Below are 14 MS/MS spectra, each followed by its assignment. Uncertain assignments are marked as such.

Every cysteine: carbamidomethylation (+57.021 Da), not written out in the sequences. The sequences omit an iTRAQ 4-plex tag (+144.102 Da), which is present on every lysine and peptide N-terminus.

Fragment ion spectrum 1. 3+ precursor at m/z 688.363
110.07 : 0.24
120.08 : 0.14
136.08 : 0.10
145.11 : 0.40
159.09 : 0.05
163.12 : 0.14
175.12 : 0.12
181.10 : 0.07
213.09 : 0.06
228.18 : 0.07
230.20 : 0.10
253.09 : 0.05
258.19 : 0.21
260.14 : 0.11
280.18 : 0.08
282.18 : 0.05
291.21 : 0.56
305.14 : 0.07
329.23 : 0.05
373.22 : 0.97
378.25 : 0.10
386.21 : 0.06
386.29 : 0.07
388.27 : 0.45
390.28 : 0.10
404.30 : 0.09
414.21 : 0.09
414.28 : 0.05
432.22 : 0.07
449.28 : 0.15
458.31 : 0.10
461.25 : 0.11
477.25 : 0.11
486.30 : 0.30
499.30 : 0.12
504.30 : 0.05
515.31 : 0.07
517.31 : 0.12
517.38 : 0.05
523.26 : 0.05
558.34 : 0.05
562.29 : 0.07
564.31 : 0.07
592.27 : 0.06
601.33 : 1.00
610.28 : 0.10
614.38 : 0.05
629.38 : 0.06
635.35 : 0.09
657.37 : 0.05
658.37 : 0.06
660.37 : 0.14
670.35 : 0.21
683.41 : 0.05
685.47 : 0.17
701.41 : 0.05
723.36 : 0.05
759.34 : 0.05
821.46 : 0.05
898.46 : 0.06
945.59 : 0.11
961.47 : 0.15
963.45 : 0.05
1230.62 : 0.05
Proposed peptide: LAWVSHDSTVSVADASK via the M+2 peak
Match confidence: probable, 90%
Bond coverage: 12 of 16; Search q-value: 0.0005
Labelled peaks:
- imm. H, 110.07
- whole tag, 145.11
- imm. W, 159.09
- a1, 230.20
- b1, 258.19
- y1, 291.21
- b2, 329.23
- y2, 378.25
- y3, 449.28
- b7++, 477.25
- b3, 515.31
- b9-H2O++, 562.29
- y4, 564.31
- b4, 614.38
- y5, 635.35
- b5-H2O, 683.41
- b5, 701.41
- y7, 821.46

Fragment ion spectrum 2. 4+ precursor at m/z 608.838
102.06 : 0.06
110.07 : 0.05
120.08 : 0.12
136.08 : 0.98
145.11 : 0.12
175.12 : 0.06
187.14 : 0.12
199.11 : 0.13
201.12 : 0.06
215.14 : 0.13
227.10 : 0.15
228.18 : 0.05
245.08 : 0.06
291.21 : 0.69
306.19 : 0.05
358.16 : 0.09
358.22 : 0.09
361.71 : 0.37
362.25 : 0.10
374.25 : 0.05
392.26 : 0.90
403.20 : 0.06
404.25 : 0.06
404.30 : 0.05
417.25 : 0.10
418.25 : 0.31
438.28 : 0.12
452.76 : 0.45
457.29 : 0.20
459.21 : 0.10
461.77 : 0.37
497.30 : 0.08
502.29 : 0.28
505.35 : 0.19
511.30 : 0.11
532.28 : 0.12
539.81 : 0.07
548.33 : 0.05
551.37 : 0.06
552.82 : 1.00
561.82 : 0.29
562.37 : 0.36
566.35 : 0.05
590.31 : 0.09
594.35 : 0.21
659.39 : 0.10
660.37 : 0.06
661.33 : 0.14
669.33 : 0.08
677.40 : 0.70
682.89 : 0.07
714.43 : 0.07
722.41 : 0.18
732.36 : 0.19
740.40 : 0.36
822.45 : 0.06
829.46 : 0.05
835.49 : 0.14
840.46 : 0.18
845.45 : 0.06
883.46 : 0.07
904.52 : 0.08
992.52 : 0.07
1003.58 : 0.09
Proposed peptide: NVVHQLSVTLEDLYN[Deamidated]GITK
Match confidence: probable, 90%
Bond coverage: 16 of 18
Labelled peaks:
- imm. E, 102.06
- imm. H, 110.07
- imm. Y, 136.08
- whole tag, 145.11
- int TL-CO, 187.14
- int LS, 201.12
- int TL, 215.14
- int ED, 245.08
- y1, 291.21
- int LED, 358.16
- b2, 358.22
- b5++, 361.71
- y2-H2O, 374.25
- y2, 392.26
- b6++, 418.25
- b7-H2O++, 452.76
- b3, 457.29
- int TLED, 459.21
- b7++, 461.77
- b8-H2O++, 502.29
- y3, 505.35
- b8++, 511.30
- b9-H2O++, 552.82
- b9++, 561.82
- y4, 562.37
- a4, 566.35
- y9-H2O++, 590.31
- b4, 594.35
- y5-H2O, 659.39
- y5-NH3, 660.37
- y5, 677.40
- b11++, 682.89
- b5, 722.41
- b12++, 740.40
- y6-H2O, 822.45
- b6, 835.49
- y6, 840.46
- b7-H2O, 904.52
- b8-H2O, 1003.58

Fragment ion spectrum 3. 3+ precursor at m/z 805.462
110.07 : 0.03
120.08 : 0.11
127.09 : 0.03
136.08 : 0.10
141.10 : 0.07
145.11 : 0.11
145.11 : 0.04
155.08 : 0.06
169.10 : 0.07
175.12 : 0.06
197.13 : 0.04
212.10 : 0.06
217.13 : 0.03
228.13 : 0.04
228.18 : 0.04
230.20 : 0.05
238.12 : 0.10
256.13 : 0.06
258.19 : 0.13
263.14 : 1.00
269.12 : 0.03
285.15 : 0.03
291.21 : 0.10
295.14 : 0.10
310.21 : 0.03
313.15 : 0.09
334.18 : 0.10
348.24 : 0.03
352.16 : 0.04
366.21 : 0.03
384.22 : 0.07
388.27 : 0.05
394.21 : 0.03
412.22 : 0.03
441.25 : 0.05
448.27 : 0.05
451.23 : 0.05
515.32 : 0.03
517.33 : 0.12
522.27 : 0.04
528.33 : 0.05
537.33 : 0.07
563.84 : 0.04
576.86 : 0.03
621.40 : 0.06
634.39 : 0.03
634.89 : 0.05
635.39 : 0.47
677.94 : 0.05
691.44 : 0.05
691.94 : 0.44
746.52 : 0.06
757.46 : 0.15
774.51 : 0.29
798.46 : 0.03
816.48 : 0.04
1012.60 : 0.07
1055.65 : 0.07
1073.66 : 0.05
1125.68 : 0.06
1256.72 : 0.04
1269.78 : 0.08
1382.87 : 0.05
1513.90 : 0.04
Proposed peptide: LPFKPTTPVIMVGPGTGVAPF
Match confidence: probable, 90%
Bond coverage: 8 of 20; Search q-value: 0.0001
Labelled peaks:
- imm. F, 120.08
- int GP-CO, 127.09
- int AP-CO, 141.10
- whole tag, 145.11
- int GP, 155.08
- int AP, 169.10
- int PV, 197.13
- int GPG, 212.10
- int GVA, 228.13
- a1, 230.20
- int PGT-H2O, 238.12
- int PGT, 256.13
- b1, 258.19
- y2, 263.14
- int PVI, 310.21
- int GPGT, 313.15
- y3, 334.18
- int PGTGV, 412.22
- int PFK, 517.33
- b7-H2O++, 528.33
- b7++, 537.33
- b8-H2O++, 576.86
- b9++, 635.39
- b10++, 691.94
- a4, 746.52
- b11++, 757.46
- b4, 774.51
- int PFKPTT, 816.48
- b7-H2O, 1055.65
- b7, 1073.66
- b9, 1269.78
- b10, 1382.87
- b11, 1513.90

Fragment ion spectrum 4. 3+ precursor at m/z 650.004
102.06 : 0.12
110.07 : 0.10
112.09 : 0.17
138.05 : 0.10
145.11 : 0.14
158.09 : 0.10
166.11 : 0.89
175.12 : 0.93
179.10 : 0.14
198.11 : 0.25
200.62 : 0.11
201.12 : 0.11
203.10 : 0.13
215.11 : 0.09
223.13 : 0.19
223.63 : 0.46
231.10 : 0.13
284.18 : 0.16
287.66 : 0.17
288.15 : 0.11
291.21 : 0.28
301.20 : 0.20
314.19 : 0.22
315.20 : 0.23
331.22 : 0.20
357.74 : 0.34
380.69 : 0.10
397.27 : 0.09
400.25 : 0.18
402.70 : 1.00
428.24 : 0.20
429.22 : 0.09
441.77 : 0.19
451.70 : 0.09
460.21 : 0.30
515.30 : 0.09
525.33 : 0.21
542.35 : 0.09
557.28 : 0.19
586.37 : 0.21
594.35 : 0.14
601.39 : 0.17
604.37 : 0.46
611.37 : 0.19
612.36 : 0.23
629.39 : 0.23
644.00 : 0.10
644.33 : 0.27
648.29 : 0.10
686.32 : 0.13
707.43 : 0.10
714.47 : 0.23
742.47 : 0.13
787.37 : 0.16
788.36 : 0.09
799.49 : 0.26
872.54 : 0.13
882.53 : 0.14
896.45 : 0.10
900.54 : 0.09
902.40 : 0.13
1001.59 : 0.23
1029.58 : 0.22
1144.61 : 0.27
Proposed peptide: RLQSIGTEN[Deamidated]TEENRR
Match confidence: probable, 95%
Bond coverage: 11 of 14; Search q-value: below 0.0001
Labelled peaks:
- imm. E, 102.06
- imm. R-NH3, 112.09
- whole tag, 145.11
- y1-NH3, 158.09
- y2++, 166.11
- y1, 175.12
- int TE-CO, 203.10
- y3++, 223.13
- int TE, 231.10
- y4++, 287.66
- y2-NH3, 314.19
- b4++, 315.20
- y2, 331.22
- b2-NH3, 397.27
- b6++, 400.25
- y6++, 402.70
- y3-NH3, 428.24
- b7-H2O++, 441.77
- y7-NH3++, 451.70
- y7++, 460.21
- b8++, 515.30
- b3-NH3, 525.33
- b3, 542.35
- y4-NH3, 557.28
- a4, 601.39
- b4-H2O, 611.37
- b4-NH3, 612.36
- b4, 629.39
- parent-H2O+++, 644.00
- parent-NH3+++, 644.33
- y5-NH3, 686.32
- a5, 714.47
- b5, 742.47
- y6-NH3, 787.37
- b6, 799.49
- a7, 872.54
- b7-H2O, 882.53
- b7, 900.54
- y7-NH3, 902.40
- a8, 1001.59
- b8, 1029.58
- b9, 1144.61

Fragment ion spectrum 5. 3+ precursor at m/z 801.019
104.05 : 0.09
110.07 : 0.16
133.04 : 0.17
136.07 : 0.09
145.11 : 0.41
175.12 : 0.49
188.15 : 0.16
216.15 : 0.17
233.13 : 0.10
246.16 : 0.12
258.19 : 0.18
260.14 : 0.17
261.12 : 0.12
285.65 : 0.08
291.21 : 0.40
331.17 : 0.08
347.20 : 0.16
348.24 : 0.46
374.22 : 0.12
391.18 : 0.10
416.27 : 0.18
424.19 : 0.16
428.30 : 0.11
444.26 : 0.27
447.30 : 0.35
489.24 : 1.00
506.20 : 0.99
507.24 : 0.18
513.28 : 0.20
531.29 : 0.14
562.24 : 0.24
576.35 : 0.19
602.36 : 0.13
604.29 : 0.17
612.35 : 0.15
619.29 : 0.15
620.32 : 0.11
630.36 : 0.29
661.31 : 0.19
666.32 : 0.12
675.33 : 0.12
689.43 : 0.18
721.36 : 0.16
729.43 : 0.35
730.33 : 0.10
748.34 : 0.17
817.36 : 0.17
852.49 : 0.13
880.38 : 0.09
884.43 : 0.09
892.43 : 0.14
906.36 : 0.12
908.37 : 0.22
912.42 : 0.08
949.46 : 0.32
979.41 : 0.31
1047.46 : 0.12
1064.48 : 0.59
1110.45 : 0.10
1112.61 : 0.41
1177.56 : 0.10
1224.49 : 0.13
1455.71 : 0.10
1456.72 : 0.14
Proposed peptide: EGICGSCAMNIN[Deamidated]GGNTLACTR
Match confidence: probable, 90%
Bond coverage: 16 of 20
Labelled peaks:
- imm. M, 104.05
- imm. C(cam), 133.04
- whole tag, 145.11
- y1, 175.12
- a1, 246.16
- b2, 331.17
- a3, 416.27
- b3, 444.26
- y4, 507.24
- b4, 604.29
- y5, 620.32
- b5, 661.31
- y6, 721.36
- b6-H2O, 730.33
- b6, 748.34
- a7, 880.38
- y8, 892.43
- b7, 908.37
- y9, 949.46
- b8, 979.41
- y10-NH3, 1047.46
- y10, 1064.48
- b9, 1110.45
- y11, 1177.56
- b10, 1224.49

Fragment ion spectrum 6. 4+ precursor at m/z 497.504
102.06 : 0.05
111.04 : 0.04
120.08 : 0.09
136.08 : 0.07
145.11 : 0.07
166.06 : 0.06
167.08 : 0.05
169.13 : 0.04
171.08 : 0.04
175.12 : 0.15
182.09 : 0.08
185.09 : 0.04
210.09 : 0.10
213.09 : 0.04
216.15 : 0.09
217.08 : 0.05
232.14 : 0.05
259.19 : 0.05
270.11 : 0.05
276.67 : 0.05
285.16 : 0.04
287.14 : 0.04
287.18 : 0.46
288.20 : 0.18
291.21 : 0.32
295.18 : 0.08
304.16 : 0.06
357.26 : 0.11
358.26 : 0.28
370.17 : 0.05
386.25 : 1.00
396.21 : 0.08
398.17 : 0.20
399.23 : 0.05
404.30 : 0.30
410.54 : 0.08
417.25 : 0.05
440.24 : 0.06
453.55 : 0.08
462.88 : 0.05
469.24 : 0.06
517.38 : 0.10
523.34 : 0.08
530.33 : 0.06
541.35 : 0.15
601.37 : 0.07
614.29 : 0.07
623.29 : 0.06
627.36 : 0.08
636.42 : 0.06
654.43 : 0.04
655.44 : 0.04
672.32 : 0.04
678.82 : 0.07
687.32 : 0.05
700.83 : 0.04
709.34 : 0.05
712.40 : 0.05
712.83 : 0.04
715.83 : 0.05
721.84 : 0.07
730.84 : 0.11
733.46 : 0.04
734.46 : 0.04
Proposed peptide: AAVPSGASTGIYEALELR with a calcium ion in place of two protons (+37.947 Da) (unlocalised)
Match confidence: probable, 90%
Labelled peaks:
- imm. E, 102.06
- imm. Y, 136.08
- whole tag, 145.11
- int PS-H2O, 167.08
- y1, 175.12
- int PS, 185.09
- b1, 216.15
- a2, 259.19
- b2, 287.18
- y2, 288.20
- a3, 358.26
- b3, 386.25
- y3-H2O, 399.23
- y3, 417.25
- y4, 530.33
- y5, 601.37
- b6, 627.36
- y12-NH3++, 672.32
- y13-NH3++, 700.83
- y13++, 709.34

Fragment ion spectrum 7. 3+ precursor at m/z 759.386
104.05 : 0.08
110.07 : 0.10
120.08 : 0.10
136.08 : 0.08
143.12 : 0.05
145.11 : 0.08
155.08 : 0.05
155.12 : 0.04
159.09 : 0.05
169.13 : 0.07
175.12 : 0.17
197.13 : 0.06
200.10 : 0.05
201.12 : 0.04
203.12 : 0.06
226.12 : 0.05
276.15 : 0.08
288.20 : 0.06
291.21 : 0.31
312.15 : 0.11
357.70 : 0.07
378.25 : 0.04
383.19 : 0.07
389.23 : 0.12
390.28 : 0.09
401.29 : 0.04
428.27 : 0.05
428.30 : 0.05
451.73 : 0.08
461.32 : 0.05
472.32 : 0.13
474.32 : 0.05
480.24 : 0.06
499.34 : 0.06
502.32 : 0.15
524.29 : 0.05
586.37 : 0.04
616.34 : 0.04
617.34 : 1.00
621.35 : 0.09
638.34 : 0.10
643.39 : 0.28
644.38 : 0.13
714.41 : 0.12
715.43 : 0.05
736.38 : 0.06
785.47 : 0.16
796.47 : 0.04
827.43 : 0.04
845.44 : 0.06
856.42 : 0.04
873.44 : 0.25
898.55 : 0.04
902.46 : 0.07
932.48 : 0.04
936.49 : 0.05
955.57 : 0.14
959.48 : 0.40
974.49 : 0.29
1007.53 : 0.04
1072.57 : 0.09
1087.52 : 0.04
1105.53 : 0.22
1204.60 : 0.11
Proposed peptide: MLLDPMGGIVMTN[Deamidated]DGNAILR
Match confidence: possible, 60%
Other possibilities: MLLDPMGGIVMTNDGN[Deamidated]AILR (unlikely, 25%)
The site of the modification is ambiguous.
Labelled peaks for the first candidate:
- imm. M, 104.05
- whole tag, 145.11
- y1, 175.12
- b1, 276.15
- y2, 288.20
- b2, 389.23
- y3, 401.29
- y4, 472.32
- a3, 474.32
- b3, 502.32
- y5, 586.37
- b4, 617.34
- y6, 643.39
- b6-H2O, 827.43
- b6, 845.44
- y8-NH3, 856.42
- y8, 873.44
- b7, 902.46
- b8, 959.48
- y9, 974.49
- b9, 1072.57
- y10-H2O, 1087.52
- y10, 1105.53
- y11, 1204.60

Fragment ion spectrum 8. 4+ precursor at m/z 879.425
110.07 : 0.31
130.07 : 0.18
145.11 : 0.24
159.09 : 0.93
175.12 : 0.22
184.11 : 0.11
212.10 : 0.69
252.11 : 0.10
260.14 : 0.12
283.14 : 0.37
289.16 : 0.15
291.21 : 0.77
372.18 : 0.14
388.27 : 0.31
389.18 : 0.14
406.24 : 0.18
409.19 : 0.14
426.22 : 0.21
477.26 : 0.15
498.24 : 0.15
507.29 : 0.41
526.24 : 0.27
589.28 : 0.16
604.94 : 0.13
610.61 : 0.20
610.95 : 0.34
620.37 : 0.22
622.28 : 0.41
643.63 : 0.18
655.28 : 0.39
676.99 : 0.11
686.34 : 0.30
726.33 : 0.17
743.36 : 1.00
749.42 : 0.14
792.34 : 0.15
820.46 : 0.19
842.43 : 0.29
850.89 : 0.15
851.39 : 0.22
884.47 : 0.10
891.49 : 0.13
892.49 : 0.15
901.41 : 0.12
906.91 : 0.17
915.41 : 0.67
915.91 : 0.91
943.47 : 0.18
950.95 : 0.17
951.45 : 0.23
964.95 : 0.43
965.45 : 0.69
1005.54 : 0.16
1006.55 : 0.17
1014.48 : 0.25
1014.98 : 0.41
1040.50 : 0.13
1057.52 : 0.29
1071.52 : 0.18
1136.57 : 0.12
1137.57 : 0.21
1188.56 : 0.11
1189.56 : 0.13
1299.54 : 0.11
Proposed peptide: DEHEHTYQDKEEVVLWMNTVGPYHNR
Match confidence: confident, 99%
Bond coverage: 20 of 25; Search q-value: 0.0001
Labelled peaks:
- imm. H, 110.07
- whole tag, 145.11
- imm. W, 159.09
- y1, 175.12
- int HN, 252.11
- b1, 260.14
- y2, 289.16
- y6++, 372.18
- b2, 389.18
- y3-NH3, 409.19
- y3, 426.22
- a3, 498.24
- b3, 526.24
- y4, 589.28
- b12+++, 610.61
- b12+++ 13C, 610.95
- b13+++, 643.63
- b4, 655.28
- y5, 686.34
- y6-NH3, 726.33
- y6, 743.36
- b5, 792.34
- y7, 842.43
- b11++, 850.89
- b11++ 13C, 851.39
- b12++, 915.41
- b12++ 13C, 915.91
- y8, 943.47
- b13++, 964.95
- b13++ 13C, 965.45
- b14++, 1014.48
- b14++ 13C, 1014.98
- y9-NH3, 1040.50
- y9, 1057.52
- y10, 1188.56
- y10 13C, 1189.56
- b9, 1299.54

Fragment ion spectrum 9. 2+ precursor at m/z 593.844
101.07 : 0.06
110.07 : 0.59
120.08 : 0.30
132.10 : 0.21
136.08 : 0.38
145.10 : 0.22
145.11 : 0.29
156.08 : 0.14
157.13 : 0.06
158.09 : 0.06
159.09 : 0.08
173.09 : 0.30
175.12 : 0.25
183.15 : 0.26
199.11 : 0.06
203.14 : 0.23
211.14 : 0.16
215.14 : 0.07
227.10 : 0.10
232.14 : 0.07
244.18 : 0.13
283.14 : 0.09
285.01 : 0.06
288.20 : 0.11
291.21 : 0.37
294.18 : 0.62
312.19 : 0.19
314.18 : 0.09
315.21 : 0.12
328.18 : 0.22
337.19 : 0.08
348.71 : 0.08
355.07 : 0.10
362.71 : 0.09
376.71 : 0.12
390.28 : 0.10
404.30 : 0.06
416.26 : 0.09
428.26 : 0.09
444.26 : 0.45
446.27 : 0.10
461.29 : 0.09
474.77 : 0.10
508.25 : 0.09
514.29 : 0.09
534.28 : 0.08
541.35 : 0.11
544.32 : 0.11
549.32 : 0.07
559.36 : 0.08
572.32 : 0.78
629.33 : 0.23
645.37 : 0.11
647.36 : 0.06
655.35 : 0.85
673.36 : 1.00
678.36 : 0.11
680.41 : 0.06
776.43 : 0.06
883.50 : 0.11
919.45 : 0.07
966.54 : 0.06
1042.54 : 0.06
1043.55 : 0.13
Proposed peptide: VAEQTPLTAL
Match confidence: confident, 99%
Bond coverage: 8 of 9; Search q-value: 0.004
Labelled peaks:
- imm. Q, 101.07
- y1, 132.10
- whole tag, 145.11
- y2, 203.14
- b1, 244.18
- int TPL-H2O, 294.18
- int TPL, 312.19
- b2, 315.21
- a3, 416.26
- b3, 444.26
- a4, 544.32
- b4, 572.32
- a5, 645.37
- b5-H2O, 655.35
- b5, 673.36
- b7, 883.50
- b8-H2O, 966.54

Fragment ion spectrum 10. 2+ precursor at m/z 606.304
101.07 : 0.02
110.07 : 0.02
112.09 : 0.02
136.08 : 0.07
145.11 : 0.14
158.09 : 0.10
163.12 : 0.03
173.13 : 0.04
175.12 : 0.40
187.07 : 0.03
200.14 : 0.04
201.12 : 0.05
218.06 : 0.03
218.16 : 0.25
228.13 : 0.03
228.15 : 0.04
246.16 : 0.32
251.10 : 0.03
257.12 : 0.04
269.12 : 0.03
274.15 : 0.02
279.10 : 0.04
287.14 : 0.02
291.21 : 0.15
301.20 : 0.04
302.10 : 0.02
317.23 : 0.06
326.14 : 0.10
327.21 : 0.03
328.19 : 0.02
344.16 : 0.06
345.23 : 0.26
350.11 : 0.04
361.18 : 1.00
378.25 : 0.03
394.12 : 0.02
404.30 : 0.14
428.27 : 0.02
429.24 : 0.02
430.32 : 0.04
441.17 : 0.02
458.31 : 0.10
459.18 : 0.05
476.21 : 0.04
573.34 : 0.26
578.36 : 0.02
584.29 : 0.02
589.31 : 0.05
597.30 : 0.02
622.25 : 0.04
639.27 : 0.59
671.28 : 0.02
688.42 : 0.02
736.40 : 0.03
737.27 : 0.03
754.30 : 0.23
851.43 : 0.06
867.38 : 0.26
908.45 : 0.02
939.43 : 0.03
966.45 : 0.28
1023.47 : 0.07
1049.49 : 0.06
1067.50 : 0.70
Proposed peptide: TVIDYN[Deamidated]GER
Match confidence: confident, 99%
Bond coverage: 8 of 8; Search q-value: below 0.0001
Labelled peaks:
- imm. R-NH3, 112.09
- imm. Y, 136.08
- whole tag, 145.11
- y1-NH3, 158.09
- y1, 175.12
- int GE, 187.07
- a1, 218.16
- b1, 246.16
- int DY-CO, 251.10
- int DY, 279.10
- y2-NH3, 287.14
- int N[Deamidated]GE, 302.10
- a2, 317.23
- b2-H2O, 327.21
- int VID, 328.19
- y3-NH3, 344.16
- b2, 345.23
- y3, 361.18
- int DYN[Deamidated], 394.12
- a3, 430.32
- b3, 458.31
- y4-NH3, 459.18
- y4, 476.21
- b4, 573.34
- parent-H2O++, 597.30
- y5-NH3, 622.25
- y5, 639.27
- b5, 736.40
- y6-NH3, 737.27
- y6, 754.30
- b6, 851.43
- y7, 867.38
- b7, 908.45
- y8, 966.45

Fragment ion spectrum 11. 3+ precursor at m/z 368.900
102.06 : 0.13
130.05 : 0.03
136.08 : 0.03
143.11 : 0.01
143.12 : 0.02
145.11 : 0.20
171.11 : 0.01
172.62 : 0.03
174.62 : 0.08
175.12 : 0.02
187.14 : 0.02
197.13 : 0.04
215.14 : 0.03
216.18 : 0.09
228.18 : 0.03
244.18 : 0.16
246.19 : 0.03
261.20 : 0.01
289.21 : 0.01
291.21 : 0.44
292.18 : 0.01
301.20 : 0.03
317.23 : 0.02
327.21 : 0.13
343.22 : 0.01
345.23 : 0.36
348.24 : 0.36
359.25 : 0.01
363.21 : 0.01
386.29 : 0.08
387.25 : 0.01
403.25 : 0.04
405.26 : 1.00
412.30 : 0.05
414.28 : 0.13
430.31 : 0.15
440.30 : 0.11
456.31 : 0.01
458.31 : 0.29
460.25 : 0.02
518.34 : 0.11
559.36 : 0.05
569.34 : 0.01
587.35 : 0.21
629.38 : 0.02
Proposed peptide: VTLELGGK
Match confidence: confident, 98%
Bond coverage: 7 of 7; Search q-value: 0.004
Labelled peaks:
- imm. E, 102.06
- int LG-CO, 143.12
- whole tag, 145.11
- int LG, 171.11
- y2++, 174.62
- int TL-CO, 187.14
- int TL-H2O, 197.13
- int TL, 215.14
- a1, 216.18
- b1, 244.18
- y1, 291.21
- a2, 317.23
- b2-H2O, 327.21
- b2, 345.23
- y2, 348.24
- y3-H2O, 387.25
- y3, 405.26
- a3, 430.31
- b3-H2O, 440.30
- b3, 458.31
- y4, 518.34
- a4, 559.36
- b4-H2O, 569.34
- b4, 587.35
- y5-H2O, 629.38

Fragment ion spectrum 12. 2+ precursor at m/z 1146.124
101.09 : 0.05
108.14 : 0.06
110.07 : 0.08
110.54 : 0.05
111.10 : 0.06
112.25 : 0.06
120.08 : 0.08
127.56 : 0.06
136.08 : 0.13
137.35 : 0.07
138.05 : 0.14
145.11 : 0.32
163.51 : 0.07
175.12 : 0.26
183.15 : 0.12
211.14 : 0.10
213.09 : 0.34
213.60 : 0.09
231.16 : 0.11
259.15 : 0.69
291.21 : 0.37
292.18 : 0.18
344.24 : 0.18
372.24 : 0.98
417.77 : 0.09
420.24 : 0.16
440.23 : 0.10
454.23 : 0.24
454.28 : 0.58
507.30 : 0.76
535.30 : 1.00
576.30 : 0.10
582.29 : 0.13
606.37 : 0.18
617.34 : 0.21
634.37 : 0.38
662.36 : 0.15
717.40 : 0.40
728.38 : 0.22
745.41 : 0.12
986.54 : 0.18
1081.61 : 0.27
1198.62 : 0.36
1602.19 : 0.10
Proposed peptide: NLYVTFPIPDLQQYYK via the M+1 peak
Match confidence: confident, 99%
Bond coverage: 10 of 15; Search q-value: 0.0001
Labelled peaks:
- imm. F, 120.08
- imm. Y, 136.08
- whole tag, 145.11
- int PI-CO, 183.15
- int PI, 211.14
- int PD, 213.09
- a1, 231.16
- b1, 259.15
- y1, 291.21
- a2, 344.24
- b2, 372.24
- int PDLQ, 454.23
- y2, 454.28
- a3, 507.30
- b3, 535.30
- int PDLQQ, 582.29
- a4, 606.37
- y3, 617.34
- b4, 634.37
- b5-H2O, 717.40
- y4-NH3, 728.38
- y4, 745.41
- y6, 986.54
- y8, 1198.62

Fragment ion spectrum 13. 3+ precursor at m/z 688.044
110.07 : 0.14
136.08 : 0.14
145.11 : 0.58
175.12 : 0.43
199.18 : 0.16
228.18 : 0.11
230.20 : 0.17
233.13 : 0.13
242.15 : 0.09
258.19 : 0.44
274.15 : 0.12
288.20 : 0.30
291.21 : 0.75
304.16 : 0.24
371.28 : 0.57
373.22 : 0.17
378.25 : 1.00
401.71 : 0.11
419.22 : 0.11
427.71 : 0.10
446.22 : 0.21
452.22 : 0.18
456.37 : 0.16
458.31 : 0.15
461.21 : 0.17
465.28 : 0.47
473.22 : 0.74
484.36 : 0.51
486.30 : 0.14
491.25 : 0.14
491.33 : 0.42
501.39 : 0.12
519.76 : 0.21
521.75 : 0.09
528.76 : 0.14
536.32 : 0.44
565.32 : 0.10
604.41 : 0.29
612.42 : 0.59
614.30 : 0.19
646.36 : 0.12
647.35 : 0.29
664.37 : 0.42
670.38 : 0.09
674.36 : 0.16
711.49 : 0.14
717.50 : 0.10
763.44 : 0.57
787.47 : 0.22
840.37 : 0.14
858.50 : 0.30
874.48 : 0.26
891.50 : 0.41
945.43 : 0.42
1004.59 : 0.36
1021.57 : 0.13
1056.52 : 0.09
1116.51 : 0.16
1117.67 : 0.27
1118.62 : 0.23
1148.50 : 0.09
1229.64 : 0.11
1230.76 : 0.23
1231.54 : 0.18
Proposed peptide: THSLGGGTGSGMGTLLISK
Match confidence: probable, 90%
Bond coverage: 6 of 18; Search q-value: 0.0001
Labelled peaks:
- imm. H, 110.07
- whole tag, 145.11
- y1, 291.21
- y2, 378.25
- b8-H2O++, 419.22
- b10-H2O++, 491.25
- y3, 491.33
- b11-H2O++, 519.76
- b11++, 528.76
- b4-H2O, 565.32
- y4, 604.41
- y5, 717.50
- b11, 1056.52

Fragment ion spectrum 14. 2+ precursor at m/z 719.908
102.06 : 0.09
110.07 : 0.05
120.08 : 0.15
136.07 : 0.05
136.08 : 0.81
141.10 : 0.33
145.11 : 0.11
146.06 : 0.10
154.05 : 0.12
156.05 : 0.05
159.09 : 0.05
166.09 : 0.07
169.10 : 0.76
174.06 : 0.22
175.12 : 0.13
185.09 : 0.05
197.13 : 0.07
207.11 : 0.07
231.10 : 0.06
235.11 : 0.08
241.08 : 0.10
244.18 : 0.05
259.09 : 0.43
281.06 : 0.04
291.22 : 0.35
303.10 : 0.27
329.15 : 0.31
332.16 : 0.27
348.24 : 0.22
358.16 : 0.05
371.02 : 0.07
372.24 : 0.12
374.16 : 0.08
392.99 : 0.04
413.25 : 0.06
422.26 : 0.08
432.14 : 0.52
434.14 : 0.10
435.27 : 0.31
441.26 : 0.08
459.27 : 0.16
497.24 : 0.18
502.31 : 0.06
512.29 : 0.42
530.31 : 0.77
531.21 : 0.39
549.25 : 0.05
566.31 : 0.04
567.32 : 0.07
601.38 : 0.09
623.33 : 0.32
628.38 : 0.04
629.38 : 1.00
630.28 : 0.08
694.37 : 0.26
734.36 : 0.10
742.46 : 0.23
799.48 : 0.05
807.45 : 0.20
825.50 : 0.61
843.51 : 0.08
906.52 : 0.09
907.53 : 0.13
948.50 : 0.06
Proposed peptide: VQSAVITVPAYF
Match confidence: confident, 99%
Bond coverage: 10 of 11; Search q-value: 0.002
Labelled peaks:
- imm. F, 120.08
- imm. Y, 136.08
- int PA-CO, 141.10
- whole tag, 145.11
- y1, 166.09
- int PA, 169.10
- int VP, 197.13
- int AY-CO, 207.11
- int AY, 235.11
- b1, 244.18
- y2, 329.15
- int PAY, 332.16
- b2, 372.24
- b3-H2O, 441.26
- b3, 459.27
- y4, 497.24
- a4, 502.31
- b4-H2O, 512.29
- b4, 530.31
- a5, 601.38
- b5, 629.38
- b6, 742.46
- b7-H2O, 825.50
- b7, 843.51

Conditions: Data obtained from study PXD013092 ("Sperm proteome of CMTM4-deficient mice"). The sample derives from Mus musculus. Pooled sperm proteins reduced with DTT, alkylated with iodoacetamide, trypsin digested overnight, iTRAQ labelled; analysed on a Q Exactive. Experimental condition: material: sperm; itraq mix: Cmtm4 knockout and wild type. Protein digestion was performed with trypsin. The mass spectrometer was Q Exactive.